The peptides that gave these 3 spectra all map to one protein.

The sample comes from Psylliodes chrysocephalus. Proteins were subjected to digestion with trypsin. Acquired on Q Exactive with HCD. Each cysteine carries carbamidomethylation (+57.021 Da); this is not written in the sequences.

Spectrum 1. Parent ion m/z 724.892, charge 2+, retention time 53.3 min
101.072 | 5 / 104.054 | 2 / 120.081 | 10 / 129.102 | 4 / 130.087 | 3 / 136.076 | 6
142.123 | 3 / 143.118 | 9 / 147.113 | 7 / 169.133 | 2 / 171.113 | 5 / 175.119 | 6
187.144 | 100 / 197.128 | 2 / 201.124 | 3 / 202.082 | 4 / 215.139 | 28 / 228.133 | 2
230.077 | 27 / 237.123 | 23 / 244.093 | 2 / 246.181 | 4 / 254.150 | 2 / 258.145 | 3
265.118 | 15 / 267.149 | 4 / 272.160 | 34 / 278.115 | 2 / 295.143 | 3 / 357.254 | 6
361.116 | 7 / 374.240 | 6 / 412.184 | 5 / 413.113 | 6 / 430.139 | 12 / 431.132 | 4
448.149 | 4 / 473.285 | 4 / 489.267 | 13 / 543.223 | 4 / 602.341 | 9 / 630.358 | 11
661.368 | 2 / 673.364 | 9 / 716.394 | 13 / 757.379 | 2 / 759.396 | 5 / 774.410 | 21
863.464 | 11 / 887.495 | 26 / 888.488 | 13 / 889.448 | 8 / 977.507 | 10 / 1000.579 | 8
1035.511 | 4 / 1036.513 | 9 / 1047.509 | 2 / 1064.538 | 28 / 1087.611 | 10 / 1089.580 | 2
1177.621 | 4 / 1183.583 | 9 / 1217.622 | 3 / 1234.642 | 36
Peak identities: 101.072 is imm(Q), 120.081 is imm(F), 129.102 is y1-H2O, 130.087 is y1-NH3, 143.118 is int(IG-CO), 147.113 is y1, 171.113 is int(IG), 187.144 is a2, 197.128 is b2-H2O, 201.124 is int(LS), 202.082 is int(SN), 215.139 is b2, 228.133 is int(NI), 244.093 is int(DQ), 246.181 is y2, 254.150 is b3-H2O, 258.145 is int(GLS), 272.160 is b3, 374.240 is y3, 489.267 is y4, 716.394 is y6, 863.464 is y7, 977.507 is y8, 1047.509 is y9-NH3, 1064.538 is y9, 1177.621 is y10, 1217.622 is y11-NH3, 1234.642 is y11
Best candidate: TIGLSNFNIDQVK
Probability: 99%
Further peaks fit a co-eluting peptide: TYFFEEPTSLGR/2 at m/z 723.85, with 175.119 is y1, 265.118 is b2, 412.184 is b3, 630.358 is y6, 759.396 is y7, 1035.511 is y9

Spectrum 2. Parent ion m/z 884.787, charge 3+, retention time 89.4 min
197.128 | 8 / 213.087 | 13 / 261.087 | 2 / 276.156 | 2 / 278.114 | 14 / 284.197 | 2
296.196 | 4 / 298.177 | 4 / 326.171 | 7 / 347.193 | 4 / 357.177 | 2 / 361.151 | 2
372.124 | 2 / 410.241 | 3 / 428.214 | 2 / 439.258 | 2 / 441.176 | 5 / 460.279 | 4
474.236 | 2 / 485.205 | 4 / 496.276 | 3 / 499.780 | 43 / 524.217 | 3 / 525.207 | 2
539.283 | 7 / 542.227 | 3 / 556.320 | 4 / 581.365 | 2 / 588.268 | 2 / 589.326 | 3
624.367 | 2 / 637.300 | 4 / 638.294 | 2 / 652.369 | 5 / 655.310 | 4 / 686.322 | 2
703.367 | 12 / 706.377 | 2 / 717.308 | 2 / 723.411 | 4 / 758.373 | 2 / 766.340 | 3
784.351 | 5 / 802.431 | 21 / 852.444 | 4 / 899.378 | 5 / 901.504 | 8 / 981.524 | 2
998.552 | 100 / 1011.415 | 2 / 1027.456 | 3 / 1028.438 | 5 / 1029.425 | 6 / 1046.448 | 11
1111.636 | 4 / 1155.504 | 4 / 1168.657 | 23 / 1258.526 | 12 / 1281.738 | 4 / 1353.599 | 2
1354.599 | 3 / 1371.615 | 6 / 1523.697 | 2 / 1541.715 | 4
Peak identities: 197.128 is int(PV), 213.087 is int(PD), 261.087 is b2-NH3, 276.156 is y2, 278.114 is b2, 284.197 is int(ILG), 296.196 is int(PVV), 326.171 is int(PDI), 347.193 is y3, 357.177 is int(NEL), 410.241 is int(PVVN), 428.214 is int(NELA), 439.258 is int(PDIL), 441.176 is b3, 460.279 is y4, 496.276 is int(PDILG), 499.780 is y9++, 524.217 is b4-H2O, 539.283 is int(PVVNE), 542.227 is b4, 556.320 is y10++, 637.300 is b5-H2O, 652.369 is int(PVVNEL), 655.310 is b5, 703.367 is y6, 766.340 is b6-H2O, 784.351 is b6, 802.431 is y7, 899.378 is b7, 901.504 is y8, 981.524 is y9-NH3, 998.552 is y9, 1028.438 is b8-H2O, 1029.425 is b8-NH3, 1046.448 is b8, 1111.636 is y10, 1168.657 is y11, 1258.526 is b10, 1281.738 is y12, 1353.599 is b11-H2O, 1354.599 is b11-H2O isotope, 1371.615 is b11, 1523.697 is b13-H2O, 1541.715 is b13
Best candidate: YNYTLEDFPDILGLPVVNELAEK
Probability: 99%

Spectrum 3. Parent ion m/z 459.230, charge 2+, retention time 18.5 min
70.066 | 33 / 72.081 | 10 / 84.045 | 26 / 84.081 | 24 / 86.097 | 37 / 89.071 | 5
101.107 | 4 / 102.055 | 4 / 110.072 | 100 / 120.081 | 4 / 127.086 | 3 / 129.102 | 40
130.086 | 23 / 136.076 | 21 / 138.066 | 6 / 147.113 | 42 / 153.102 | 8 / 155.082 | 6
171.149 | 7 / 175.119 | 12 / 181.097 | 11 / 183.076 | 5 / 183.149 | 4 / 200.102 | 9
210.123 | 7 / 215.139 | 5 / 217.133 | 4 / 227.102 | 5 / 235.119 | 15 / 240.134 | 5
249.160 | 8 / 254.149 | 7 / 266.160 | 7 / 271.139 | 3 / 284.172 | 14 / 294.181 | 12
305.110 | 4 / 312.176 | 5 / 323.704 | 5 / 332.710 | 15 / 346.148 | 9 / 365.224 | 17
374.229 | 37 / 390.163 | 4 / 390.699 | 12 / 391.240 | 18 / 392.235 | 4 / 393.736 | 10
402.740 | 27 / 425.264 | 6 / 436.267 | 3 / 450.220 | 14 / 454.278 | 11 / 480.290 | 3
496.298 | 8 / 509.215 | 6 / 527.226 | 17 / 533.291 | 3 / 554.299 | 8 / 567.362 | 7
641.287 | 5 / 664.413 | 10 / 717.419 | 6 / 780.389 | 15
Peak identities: 70.066 is imm(P), 84.045 is imm(E-H2O), 84.081 is imm(K-NH3), 101.107 is imm(K), 102.055 is imm(E), 110.072 is imm(H), 120.081 is imm(F), 129.102 is y1-H2O, 130.086 is y1-NH3, 136.076 is imm(Y), 147.113 is y1, 227.102 is int(PE), 235.119 is b2, 294.181 is y2, 346.148 is b3-H2O, 390.699 is y6++, 450.220 is prec-H2O++, 509.215 is b4-H2O, 527.226 is b4, 554.299 is y4, 780.389 is y6
Best candidate: HPEYPFK
Probability: 99%

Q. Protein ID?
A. NADP-dependent oxidoreductase domain-containing protein (PSYICH_LOCUS10768, A0A9P0D1Q9).

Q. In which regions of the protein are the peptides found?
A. TIGLSNFNIDQVK (158-170), YNYTLEDFPDILGLPVVNELAEK (226-248), HPEYPFK (320-326).

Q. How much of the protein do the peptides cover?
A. 13% of the protein: 43 of 326 residues.